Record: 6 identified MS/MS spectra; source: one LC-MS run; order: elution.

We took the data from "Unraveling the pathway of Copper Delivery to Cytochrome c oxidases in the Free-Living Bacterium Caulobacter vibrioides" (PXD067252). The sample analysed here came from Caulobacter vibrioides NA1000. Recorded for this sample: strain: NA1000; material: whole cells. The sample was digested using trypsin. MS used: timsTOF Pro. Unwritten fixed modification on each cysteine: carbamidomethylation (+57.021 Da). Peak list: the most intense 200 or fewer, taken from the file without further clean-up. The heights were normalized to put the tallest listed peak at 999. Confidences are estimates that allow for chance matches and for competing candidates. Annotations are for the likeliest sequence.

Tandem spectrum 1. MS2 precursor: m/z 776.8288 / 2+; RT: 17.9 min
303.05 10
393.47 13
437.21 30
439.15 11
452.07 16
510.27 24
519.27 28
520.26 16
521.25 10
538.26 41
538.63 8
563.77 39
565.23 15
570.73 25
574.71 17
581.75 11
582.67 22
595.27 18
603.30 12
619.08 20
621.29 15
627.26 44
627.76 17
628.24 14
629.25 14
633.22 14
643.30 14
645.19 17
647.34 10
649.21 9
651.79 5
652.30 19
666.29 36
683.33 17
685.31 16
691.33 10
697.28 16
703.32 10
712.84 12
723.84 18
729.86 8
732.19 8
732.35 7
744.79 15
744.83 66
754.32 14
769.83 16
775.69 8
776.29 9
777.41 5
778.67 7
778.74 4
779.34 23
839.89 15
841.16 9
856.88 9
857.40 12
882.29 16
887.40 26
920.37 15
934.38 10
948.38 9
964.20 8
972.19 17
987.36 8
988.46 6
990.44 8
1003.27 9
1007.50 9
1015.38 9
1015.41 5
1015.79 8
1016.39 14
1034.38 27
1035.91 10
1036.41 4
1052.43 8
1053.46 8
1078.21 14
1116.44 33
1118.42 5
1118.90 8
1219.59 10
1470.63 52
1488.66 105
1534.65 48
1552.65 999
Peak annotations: [(519.27, "y5"), (1015.41, "y9"), (1116.44, "y10 +T"), (627.26, "y11++ +H"), (437.21, "b4"), (538.26, "b5 +T"), (685.31, "b6 +M[+15.9949]"), (1034.38, "b9 +SM[+15.9949]D"), (574.71, "b11++ +GG"), (520.26, "b5-H2O"), (621.29, "b6-CH4SO"), (754.32, "b7-H2O"), (1016.39, "b9-H2O"), (744.83, "prec-CH4SO++"), (1552.65, "prec"), (627.76, "y11++ isotope")]
Match: GEIHTM[+15.9949]SM[+15.9949]DGGVMR (0.90)
Matched intensity: 56% | From protein: Copper(I)-binding protein (CCNA_03617, A0A0H3CFF5)

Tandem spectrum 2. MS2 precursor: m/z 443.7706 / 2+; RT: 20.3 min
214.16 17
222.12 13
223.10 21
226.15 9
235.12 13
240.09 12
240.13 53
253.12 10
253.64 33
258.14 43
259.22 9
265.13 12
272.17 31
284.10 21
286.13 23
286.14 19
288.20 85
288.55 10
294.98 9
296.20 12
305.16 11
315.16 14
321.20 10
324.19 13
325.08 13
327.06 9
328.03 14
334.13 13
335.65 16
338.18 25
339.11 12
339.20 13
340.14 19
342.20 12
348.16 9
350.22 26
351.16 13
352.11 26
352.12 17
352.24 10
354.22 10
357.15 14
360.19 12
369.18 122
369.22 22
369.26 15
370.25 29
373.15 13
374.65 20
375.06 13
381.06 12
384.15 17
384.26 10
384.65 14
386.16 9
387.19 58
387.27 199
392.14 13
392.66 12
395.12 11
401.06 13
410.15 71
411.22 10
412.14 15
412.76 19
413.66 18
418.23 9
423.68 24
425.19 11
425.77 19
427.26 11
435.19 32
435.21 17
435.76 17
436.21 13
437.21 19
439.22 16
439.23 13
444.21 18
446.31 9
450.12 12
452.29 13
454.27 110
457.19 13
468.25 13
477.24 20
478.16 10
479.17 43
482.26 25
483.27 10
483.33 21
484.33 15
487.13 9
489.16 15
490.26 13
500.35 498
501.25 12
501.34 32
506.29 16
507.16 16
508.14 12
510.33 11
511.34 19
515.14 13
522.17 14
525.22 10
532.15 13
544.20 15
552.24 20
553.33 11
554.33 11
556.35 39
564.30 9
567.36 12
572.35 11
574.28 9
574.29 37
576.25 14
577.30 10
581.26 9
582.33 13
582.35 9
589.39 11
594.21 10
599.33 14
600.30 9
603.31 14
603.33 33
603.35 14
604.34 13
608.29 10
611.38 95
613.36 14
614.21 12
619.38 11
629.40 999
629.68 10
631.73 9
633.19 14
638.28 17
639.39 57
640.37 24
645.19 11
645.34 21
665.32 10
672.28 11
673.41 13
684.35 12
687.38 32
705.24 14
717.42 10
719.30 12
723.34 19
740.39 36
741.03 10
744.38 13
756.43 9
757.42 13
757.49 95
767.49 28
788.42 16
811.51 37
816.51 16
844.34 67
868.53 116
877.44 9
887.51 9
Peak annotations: [(288.20, "y2 +LR"), (387.27, "y3 +V"), (500.35, "y4 +L"), (629.40, "y5 +E"), (757.49, "y6 +K"), (258.14, "b2 +EK"), (387.19, "b3 +E"), (599.33, "b5 +LV"), (369.26, "y3-H2O"), (370.25, "y3-NH3"), (483.33, "y4-NH3"), (611.38, "y5-H2O"), (240.13, "b2-H2O"), (369.18, "b3-H2O"), (482.26, "b4-H2O")]
Match: EKELVLR (0.99)
Matched intensity: 47% | From protein: TIGR02594 family protein (CCNA_03348, A0A0H3CBC8)

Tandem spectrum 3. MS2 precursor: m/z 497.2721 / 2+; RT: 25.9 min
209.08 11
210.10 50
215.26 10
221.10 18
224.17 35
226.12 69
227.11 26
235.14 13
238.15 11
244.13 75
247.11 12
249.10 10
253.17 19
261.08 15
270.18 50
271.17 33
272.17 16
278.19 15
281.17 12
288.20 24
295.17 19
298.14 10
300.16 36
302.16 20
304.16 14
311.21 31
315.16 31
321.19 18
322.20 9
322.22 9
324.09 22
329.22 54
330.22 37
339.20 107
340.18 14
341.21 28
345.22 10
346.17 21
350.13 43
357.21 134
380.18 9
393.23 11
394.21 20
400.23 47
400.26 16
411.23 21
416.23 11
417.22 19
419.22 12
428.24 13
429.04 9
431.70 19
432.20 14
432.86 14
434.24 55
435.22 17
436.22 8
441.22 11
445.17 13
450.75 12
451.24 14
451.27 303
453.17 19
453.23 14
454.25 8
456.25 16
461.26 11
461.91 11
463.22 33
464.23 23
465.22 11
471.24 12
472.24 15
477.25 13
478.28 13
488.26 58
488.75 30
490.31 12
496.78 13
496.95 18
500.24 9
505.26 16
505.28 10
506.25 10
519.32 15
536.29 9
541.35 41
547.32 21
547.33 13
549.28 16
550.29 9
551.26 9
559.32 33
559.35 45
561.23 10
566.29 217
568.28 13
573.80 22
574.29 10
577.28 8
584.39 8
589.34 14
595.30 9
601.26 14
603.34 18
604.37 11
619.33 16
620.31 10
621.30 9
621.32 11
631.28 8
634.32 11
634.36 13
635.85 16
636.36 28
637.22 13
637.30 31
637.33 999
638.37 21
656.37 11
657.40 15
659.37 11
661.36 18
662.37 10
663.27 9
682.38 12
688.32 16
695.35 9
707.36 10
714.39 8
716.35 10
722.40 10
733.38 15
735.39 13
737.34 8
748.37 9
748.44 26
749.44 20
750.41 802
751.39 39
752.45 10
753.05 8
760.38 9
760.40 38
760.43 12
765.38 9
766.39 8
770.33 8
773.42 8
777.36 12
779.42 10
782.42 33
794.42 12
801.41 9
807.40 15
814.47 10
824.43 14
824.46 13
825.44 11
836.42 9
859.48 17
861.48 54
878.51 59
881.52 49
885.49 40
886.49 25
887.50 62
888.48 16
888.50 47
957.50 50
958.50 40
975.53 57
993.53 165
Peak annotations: [(288.20, "y2 +IR"), (451.27, "y3 +Y"), (566.29, "y4 +D"), (637.33, "y5 +A"), (750.41, "y6 +I"), (878.51, "y7 +K"), (244.13, "b2 +DK"), (357.21, "b3 +I"), (428.24, "b4 +A"), (271.17, "y2-NH3"), (434.24, "y3-NH3"), (620.31, "y5-NH3"), (733.38, "y6-NH3"), (861.48, "y7-NH3"), (226.12, "b2-H2O"), (227.11, "b2-NH3"), (339.20, "b3-H2O"), (340.18, "b3-NH3"), (688.32, "b6-H2O"), (801.41, "b7-H2O"), (329.22, "a3"), (488.26, "prec-H2O++"), (993.53, "prec"), (300.16, "int(IAD)"), (350.13, "int(ADY)"), (463.22, "int(IADY)")]
Match: DKIADYIR (0.99)
Matched intensity: 57% | From protein: methylmalonate-semialdehyde dehydrogenase (CoA acylating) (CCNA_02357, A0A0H3CA89)

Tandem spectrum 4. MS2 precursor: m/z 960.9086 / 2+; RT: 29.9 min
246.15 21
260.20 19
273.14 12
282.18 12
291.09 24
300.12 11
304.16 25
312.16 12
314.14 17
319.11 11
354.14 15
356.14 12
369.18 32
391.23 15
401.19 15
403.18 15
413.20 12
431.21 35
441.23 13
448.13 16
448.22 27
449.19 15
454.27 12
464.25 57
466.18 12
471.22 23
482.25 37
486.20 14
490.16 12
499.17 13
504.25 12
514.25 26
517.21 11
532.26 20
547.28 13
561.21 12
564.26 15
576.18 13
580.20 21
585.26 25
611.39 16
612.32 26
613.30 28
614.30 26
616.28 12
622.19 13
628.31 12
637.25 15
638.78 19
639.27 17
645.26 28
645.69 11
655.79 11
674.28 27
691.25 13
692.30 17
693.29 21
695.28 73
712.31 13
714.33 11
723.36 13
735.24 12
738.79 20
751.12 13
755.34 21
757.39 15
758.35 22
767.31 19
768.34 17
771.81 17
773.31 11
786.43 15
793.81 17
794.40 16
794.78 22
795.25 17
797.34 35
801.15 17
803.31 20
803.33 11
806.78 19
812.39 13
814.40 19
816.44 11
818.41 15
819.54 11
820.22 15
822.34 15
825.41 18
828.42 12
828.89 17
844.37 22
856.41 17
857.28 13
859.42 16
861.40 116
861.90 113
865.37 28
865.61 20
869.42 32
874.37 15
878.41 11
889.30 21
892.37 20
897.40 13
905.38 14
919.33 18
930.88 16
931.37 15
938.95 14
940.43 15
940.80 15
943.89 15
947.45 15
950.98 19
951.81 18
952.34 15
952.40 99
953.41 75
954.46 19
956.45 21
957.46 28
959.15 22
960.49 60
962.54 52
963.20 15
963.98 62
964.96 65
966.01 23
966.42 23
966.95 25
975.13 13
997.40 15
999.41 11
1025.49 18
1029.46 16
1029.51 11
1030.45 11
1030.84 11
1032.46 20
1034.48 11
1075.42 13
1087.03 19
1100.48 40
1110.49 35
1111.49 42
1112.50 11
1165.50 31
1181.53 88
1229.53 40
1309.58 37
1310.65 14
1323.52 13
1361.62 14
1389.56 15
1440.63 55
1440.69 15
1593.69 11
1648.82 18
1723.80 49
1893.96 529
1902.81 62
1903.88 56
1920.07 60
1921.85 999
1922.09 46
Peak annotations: [(260.20, "y2 +LK"), (391.23, "y3 +M"), (869.42, "y7"), (1029.46, "y8 +C"), (1100.48, "y9 +A"), (1229.53, "y10 +E"), (1389.56, "y11 +C"), (695.28, "y11++"), (431.21, "b4"), (532.26, "b5 +T"), (692.30, "b6 +C"), (892.37, "b8 +EA"), (312.16, "b3-H2O"), (413.20, "b4-H2O"), (514.25, "b5-H2O"), (674.28, "b6-H2O"), (803.31, "b7-H2O"), (874.37, "b8-H2O"), (952.40, "prec-NH3++")]
Match: LSETTCEACNSYNMLK (0.90)
Matched intensity: 10% | From protein: Membrane-bound glycosyl hydrolase (CCNA_02633, A0A0H3CA98)
Probably mixed in: EAPAIMQASGASCTVSDAR (2+), giving b4 369.18, y4 448.22, b6 613.30, b10 956.45, y12 1181.53, y13 1309.58, y14 1440.63

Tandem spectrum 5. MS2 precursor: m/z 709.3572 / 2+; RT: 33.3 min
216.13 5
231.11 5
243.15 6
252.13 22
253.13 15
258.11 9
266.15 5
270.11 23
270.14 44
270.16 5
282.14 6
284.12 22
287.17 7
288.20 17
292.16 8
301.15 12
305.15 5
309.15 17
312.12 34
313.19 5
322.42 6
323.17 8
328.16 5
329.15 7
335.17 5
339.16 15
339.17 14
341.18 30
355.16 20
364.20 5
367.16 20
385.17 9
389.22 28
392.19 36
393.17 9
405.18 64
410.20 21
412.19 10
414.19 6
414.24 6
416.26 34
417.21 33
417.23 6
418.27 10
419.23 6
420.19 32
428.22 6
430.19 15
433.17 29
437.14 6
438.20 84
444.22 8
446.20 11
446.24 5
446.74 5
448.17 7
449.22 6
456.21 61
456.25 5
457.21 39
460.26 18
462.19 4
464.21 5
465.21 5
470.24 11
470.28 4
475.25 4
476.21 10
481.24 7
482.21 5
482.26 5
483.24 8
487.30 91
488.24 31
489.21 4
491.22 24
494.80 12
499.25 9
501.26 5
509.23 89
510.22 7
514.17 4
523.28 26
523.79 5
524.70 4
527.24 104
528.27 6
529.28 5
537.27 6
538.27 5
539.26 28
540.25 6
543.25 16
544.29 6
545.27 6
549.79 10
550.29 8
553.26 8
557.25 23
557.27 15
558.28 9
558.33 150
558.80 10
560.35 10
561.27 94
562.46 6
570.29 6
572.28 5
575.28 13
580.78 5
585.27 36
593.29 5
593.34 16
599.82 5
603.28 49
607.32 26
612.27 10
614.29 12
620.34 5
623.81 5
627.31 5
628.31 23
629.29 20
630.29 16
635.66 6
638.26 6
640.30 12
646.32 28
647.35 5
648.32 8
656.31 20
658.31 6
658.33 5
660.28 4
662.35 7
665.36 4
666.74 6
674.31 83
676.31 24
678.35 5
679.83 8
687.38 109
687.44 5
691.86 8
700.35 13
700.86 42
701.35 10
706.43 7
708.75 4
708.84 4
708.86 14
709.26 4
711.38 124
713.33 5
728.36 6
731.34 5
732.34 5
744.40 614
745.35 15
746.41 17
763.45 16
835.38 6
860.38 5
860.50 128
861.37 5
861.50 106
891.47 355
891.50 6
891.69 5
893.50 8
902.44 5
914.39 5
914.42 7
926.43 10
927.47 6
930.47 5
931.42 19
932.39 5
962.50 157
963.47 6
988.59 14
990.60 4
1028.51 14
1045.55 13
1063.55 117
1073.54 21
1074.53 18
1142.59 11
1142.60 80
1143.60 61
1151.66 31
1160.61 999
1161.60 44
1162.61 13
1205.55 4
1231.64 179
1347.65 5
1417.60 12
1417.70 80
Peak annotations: [(416.26, "y3 +QLR"), (487.30, "y4 +A"), (558.33, "y5 +A"), (687.38, "y6 +E"), (744.40, "y7 +G"), (891.47, "y8 +F"), (446.24, "y8++"), (962.50, "y9 +A"), (1063.55, "y10 +T"), (1160.61, "y11 +P"), (1231.64, "y12 +A"), (258.11, "b3 +ADA"), (355.16, "b4 +P"), (456.21, "b5 +T"), (527.24, "b6 +A"), (674.31, "b7 +F"), (731.34, "b8 +G"), (860.38, "b9 +E"), (931.42, "b10 +A"), (1045.55, "y10-H2O"), (523.28, "y10-H2O++"), (1142.59, "y11-H2O"), (607.32, "y12-H2O++"), (438.20, "b5-H2O"), (509.23, "b6-H2O"), (656.31, "b7-H2O"), (713.33, "b8-H2O"), (428.22, "a5"), (499.25, "a6"), (646.32, "a7"), (700.35, "prec-H2O++"), (1417.70, "prec"), (252.13, "int(APT-H2O)"), (270.14, "int(APT)"), (284.12, "int(DAP)"), (313.19, "int(AQL)"), (329.15, "int(GEAA)"), (341.18, "int(APTA)"), (385.17, "int(DAPT)"), (405.18, "int(AFGE)"), (417.21, "int(PTAF)"), (603.28, "int(PTAFGE)"), (446.74, "y8++ isotope"), (457.21, "b5 isotope"), (861.37, "b9 isotope"), (1161.60, "y11 isotope"), (1162.61, "y11 2nd isotope")]
Match: ADAPTAFGEAAQLR (0.99)
Matched intensity: 65% | From protein: Glycerol kinase (glpK, A0A0H3C917)

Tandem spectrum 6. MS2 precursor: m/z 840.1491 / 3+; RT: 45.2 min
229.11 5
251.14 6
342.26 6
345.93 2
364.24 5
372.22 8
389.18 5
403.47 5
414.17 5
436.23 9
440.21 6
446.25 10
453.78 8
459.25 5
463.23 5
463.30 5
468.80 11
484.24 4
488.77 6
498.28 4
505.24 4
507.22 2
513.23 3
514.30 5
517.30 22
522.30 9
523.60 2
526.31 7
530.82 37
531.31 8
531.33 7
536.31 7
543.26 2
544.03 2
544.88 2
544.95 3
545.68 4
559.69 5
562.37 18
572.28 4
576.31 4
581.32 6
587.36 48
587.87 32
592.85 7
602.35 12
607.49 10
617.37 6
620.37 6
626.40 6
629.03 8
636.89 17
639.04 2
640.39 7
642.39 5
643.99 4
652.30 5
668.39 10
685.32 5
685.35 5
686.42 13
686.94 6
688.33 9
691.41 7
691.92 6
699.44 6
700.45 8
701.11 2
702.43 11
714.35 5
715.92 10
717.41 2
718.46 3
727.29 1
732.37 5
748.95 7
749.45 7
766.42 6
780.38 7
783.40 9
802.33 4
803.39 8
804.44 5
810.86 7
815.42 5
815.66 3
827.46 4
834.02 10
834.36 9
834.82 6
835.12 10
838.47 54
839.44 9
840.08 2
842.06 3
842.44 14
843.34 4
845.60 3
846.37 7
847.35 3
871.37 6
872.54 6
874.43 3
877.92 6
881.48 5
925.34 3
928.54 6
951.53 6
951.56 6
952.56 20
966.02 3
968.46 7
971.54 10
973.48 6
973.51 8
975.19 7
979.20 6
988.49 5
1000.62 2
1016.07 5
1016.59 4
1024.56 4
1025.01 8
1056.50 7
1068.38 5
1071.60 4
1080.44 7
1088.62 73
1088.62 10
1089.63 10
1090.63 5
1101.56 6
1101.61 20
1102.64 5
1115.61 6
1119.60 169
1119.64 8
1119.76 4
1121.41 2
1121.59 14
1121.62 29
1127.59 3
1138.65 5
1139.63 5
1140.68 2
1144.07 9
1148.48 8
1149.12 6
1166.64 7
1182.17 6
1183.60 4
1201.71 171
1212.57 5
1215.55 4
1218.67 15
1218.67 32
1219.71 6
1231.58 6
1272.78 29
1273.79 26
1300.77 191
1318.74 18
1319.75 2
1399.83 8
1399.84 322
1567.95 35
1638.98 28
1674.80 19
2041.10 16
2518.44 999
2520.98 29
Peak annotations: [(446.25, "y4"), (517.30, "y5 +A"), (717.41, "y7 +TV"), (951.53, "y9 +AY"), (1119.60, "y11 +PA"), (1218.67, "y12 +V"), (715.92, "y14++ +IV"), (626.40, "b5"), (838.47, "b7 +PD"), (951.56, "b8 +L"), (1088.62, "b9 +H"), (1201.71, "b10 +I"), (1300.77, "b11 +V"), (1399.84, "b12 +V"), (748.95, "b13++ +P"), (1567.95, "b14 +A"), (1638.98, "b15 +A"), (1101.61, "b20++"), (1016.07, "y19-H2O++"), (1071.60, "b9-NH3"), (536.31, "b9-NH3++"), (592.85, "b10-NH3++"), (691.41, "b12-H2O++"), (1272.78, "a11"), (2518.44, "prec"), (364.24, "int(LHI)"), (463.23, "int(PDLH)"), (463.30, "int(LHIV)"), (576.31, "int(PDLHI)"), (691.92, "b12-H2O++ isotope"), (749.45, "b13++ isotope"), (1089.63, "b9 isotope"), (1090.63, "b9 2nd isotope"), (1273.79, "a11 isotope")]
Match: LKVERPDLHIVVPAAYTVAEAVK (0.90)
Matched intensity: 67% | From protein: Lipid-A-disaccharide synthase (lpxB, A0A0H3C7X4)